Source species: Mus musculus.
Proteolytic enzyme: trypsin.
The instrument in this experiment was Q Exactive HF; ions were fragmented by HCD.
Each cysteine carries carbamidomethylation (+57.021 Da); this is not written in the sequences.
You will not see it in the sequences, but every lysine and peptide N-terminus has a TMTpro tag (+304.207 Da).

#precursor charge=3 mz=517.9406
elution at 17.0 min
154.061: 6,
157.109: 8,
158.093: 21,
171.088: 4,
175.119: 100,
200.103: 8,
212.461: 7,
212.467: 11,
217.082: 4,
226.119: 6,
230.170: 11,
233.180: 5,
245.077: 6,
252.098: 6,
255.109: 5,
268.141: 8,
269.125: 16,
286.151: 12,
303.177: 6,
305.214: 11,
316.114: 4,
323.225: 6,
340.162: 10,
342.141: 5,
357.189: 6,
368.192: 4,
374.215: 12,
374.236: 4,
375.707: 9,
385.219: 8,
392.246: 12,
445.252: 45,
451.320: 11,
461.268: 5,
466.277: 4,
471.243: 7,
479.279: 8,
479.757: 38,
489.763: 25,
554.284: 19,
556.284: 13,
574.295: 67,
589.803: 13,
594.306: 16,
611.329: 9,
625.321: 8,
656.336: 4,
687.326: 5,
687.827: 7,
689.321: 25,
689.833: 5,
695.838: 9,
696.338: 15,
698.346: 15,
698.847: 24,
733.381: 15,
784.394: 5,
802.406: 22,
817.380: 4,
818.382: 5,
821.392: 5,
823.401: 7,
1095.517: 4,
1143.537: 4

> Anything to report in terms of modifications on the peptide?
Negative.

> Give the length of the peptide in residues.
It has 11 residues.

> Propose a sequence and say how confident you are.
SSDRLDEAAQR (confident, 99%)

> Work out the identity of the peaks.
157.109 [y1-H2O], 158.093 [y1-NH3], 175.119 [y1], 200.103 [internal AQ], 217.082 [internal DE-CO], 245.077 [internal DE], 286.151 [y2-NH3], 303.177 [y2], 305.214 [tag ion], 316.114 [internal DEA], 357.189 [y3-NH3], 374.215 [y3], 375.707 [b4++], 385.219 [internal DRL], 392.246 [b1], 445.252 [y4], 461.268 [b2-H2O], 471.243 [y8-NH3++], 479.279 [b2], 479.757 [y8++], 489.763 [b6++], 554.284 [b7++], 556.284 [y5-H2O], 574.295 [y5], 589.803 [b8++], 594.306 [b3], 625.321 [b9++], 689.321 [y6], 733.381 [b4-NH3], 784.394 [y7-H2O], 802.406 [y7], 1143.537 [y10-NH3]